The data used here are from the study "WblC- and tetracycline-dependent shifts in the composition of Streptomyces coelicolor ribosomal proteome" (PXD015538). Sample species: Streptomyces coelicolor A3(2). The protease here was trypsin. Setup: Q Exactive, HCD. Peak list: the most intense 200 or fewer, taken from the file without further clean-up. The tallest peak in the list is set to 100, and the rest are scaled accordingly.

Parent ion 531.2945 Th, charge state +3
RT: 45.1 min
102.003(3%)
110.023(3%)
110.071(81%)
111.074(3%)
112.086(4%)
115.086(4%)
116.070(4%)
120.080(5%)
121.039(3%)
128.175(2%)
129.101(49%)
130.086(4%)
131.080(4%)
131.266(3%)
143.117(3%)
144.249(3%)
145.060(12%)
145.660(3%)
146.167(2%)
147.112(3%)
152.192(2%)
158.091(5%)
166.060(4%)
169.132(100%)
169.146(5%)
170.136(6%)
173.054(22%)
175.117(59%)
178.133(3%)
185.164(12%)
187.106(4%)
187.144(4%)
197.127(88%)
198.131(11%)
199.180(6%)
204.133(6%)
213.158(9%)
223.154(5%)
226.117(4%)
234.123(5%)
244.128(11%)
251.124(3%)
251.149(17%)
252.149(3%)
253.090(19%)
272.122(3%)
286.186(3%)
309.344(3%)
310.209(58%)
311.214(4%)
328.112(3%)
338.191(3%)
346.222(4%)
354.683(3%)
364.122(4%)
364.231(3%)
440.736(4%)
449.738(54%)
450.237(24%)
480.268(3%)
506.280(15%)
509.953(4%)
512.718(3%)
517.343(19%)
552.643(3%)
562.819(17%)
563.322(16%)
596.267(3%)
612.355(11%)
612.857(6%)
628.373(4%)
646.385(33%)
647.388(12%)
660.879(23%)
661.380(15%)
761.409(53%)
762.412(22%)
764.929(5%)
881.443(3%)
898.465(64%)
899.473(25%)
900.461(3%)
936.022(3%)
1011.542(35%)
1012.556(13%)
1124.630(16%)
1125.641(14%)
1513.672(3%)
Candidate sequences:
1. DGVPVLLHDETLKR [0.99]
Modified residues: none
Formula: C70H118N20O22
Calculated monoisotopic mass: 1590.8730 Da
Explained intensity: 83%
Bond coverage: 10 of 13
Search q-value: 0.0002
Source protein: GP-PDE domain-containing protein (SCO5661, O86738)
Location: 51-64
Taxon: Streptomyces coelicolor
Identified fragments:
m/z 169.132: internal VP-CO
m/z 197.127: internal VP
m/z 110.071: imm H
m/z 898.465: y7
m/z 175.117: y1
m/z 310.209: internal PVL
m/z 449.738: y7 2+
m/z 761.409: y6
m/z 1011.542: y8
m/z 646.385: y5
m/z 899.473: y7 13C
m/z 450.237: y7 2+ 13C
m/z 660.879: y11 2+
m/z 762.412: y6 13C
m/z 173.054: b2
m/z 253.090: internal HD
m/z 517.343: y4
m/z 562.819: y9 2+
m/z 251.149: internal LH
m/z 1124.630: y9
m/z 563.322: y9 2+ 13C
m/z 661.380: y11 2+ 13C
m/z 506.280: y8 2+
m/z 1125.641: y9 13C
m/z 647.388: y5 13C
m/z 185.164: internal VL-CO
m/z 145.060: a2
m/z 612.355: y10 2+
m/z 244.128: a3
m/z 198.131: internal VP 13C
m/z 213.158: internal VL
m/z 170.136: internal VP-CO 13C
m/z 612.857: y10 2+ 13C
m/z 158.091: y1-NH3
m/z 223.154: internal LH-CO
m/z 311.214: internal PVL 13C
m/z 628.373: y5-H2O
m/z 112.086: imm R-NH3
m/z 440.736: y7-H2O 2+
m/z 364.231: internal LLH
m/z 881.443: y7-NH3
m/z 111.074: imm H 13C
m/z 272.122: b3
m/z 286.186: y2-NH3